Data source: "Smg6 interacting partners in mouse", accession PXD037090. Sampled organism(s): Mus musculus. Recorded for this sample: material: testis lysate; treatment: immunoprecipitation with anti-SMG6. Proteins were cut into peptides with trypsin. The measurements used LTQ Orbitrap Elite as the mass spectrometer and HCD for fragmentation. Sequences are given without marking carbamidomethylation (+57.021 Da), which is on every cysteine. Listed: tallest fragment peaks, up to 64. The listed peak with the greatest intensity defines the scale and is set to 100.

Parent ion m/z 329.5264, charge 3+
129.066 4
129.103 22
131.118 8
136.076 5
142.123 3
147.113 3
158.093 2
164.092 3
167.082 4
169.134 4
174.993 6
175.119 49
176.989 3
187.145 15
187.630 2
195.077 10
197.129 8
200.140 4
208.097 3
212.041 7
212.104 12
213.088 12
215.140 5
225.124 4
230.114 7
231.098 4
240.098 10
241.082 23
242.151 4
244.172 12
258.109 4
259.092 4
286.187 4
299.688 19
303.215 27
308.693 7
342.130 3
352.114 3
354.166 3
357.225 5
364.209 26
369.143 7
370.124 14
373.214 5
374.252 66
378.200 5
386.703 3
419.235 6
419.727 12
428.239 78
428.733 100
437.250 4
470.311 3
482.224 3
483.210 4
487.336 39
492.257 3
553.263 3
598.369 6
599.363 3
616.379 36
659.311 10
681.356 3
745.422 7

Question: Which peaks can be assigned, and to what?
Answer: 175.119 [y1 +R]; 303.215 [y2 +K]; 374.252 [y3 +A]; 187.630 [y3 2+]; 487.336 [y4 +L]; 244.172 [y4 2+]; 616.379 [y5 +E]; 308.693 [y5 2+]; 745.422 [y6 +E]; 373.214 [y6 2+]; 242.151 [b2 +IQ]; 158.093 [y1-NH3]; 286.187 [y2-NH3]; 357.225 [y3-NH3]; 470.311 [y4-NH3]; 598.369 [y5-H2O]; 299.688 [y5-H2O 2+]; 364.209 [y6-H2O 2+]; 428.239 [y7-H2O 2+]; 428.733 [y7-NH3 2+]; 225.124 [b2-NH3]; 354.166 [b3-NH3]; 482.224 [b4-H2O]; 483.210 [b4-NH3]; 200.140 [AK internal]; 230.114 [QE-CO internal]; 231.098 [EE-CO internal]; 240.098 [QE-H2O internal]; 241.082 [EE-H2O internal]; 258.109 [QE internal]; 259.092 [EE internal]

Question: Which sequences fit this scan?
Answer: IQEELAKR
Estimated probability: 0.99

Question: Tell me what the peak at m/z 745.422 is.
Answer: The ion y6 accounts for m/z 745.422: the last 6 residues (EELAKR), charge 1+.